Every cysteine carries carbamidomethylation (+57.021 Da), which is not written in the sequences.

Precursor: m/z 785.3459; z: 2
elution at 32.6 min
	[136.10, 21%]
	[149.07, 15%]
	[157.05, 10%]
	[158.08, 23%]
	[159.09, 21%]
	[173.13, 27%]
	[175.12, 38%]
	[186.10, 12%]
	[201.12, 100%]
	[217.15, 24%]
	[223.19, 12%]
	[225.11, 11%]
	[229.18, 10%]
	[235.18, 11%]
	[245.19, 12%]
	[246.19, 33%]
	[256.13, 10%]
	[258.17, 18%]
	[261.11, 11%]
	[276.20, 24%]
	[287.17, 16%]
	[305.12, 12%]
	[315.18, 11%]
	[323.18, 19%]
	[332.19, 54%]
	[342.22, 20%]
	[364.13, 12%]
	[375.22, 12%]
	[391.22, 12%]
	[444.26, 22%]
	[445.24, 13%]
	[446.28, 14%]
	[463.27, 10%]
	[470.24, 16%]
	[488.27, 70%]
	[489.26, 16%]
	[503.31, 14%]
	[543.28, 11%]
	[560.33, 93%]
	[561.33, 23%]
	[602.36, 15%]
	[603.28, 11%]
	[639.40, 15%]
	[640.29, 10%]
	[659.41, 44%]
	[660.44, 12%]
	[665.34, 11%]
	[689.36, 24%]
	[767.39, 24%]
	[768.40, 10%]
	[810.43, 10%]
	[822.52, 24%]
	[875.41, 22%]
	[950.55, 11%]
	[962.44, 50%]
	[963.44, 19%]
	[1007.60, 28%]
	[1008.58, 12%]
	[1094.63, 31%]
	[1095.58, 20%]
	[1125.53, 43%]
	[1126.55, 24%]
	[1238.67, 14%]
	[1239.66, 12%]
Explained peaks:
m/z 276.20: y2+
m/z 391.22: y3+
m/z 488.27: y4+
m/z 602.36: y5+
m/z 689.36: y6+
m/z 875.41: y8+
m/z 962.44: y9+
m/z 1125.53: y10+
m/z 1238.67: y11+
m/z 201.12: b2+
m/z 332.19: b3+
m/z 445.24: b4+
m/z 258.17: y2-H2O+
m/z 470.24: y4-H2O+
m/z 173.13: a2+
m/z 136.10: imm. Y
m/z 489.26: y4+ 13C
m/z 963.44: y9+ 13C
m/z 1126.55: y10+ 13C
m/z 1239.66: y11+ 13C
Candidate: AEMLYSGESNPDEK (confidence 99%)
Modified residues: none | Elemental formula: C65H100N16O27S | Precursor error: +6.9 ppm | Cleavages seen: 10 of 13 | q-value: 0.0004 | Source protein: Elongation factor 2 (Tb10.70.2650, Q38BE4) | Precursor neutral mass: 1568.677 Da | Residues whose order the peaks leave open: A1-E2, G7-E8, E13-K14

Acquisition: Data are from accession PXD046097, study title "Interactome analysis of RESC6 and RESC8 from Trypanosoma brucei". Derived from Trypanosoma brucei. The study asks how the organizer protein RESC14 shapes protein interactions within the RNA editing substrate binding complex in Trypanosoma brucei mitochondria. RESC6 and RESC8 were TurboID-tagged in a RESC14 RNAi background, biotinylated mitochondrial proteins were pulled down with streptavidin, and the parental 29-13 cells served as the negative control. Recorded for this sample: strain: procyclic form 29-13; material: mitochondrial extract; extract: streptavidin pulldown of biotinylated proteins; genotype: parental (no TurboID). The enzyme used for digestion was trypsin. Tandem mass spectra were obtained on Orbitrap Fusion Lumos by means of HCD fragmentation. Fragments were measured at unit resolution, so match them within 0.5 m/z.